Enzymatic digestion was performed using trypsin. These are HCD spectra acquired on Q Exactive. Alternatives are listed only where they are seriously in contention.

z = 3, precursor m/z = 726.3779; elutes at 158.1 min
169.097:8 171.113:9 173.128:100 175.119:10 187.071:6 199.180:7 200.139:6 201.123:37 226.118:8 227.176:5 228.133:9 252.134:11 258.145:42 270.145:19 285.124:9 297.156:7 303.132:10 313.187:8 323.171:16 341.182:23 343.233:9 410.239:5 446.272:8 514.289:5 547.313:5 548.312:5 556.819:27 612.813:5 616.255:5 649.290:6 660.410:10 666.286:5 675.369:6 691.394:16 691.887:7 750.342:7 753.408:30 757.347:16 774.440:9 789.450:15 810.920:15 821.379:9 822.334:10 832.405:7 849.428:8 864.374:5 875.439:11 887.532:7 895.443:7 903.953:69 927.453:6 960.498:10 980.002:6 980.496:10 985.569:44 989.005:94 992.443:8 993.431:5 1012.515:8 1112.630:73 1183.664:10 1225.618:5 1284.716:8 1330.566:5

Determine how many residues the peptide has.
A total of 21 residues.

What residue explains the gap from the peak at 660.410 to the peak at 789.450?
The spacing comes out at 129.040. That corresponds to glutamate (E), residue mass 129.043.

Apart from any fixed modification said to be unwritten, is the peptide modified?
None to report.

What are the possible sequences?
1. SIGLGEDGPTHQPVETIASLR | confident, 99%

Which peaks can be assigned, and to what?
171.11 int. IG, 173.13 a2+, 175.12 y1+, 187.07 int. GE, 201.12 b2+, 226.12 int. QP, 228.13 int. GLG, 258.15 b3+, 410.24 b5-H2O+, 446.27 y4+, 548.31 y10-H2O++, 660.41 y6+, 753.41 y14++, 789.45 y7+, 810.92 y15++, 875.44 y16++, 895.44 y17-NH3++, 903.95 y17++, 960.50 y18++, 980.00 y19-H2O++, 980.50 y19-NH3++, 985.57 y9+, 989.01 y19++

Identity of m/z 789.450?
The ion y7+ accounts for m/z 789.450: the last 7 residues (ETIASLR), charge 1+.

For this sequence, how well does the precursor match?
Error in ppm: -0.2 (calculated m/z 726.3781).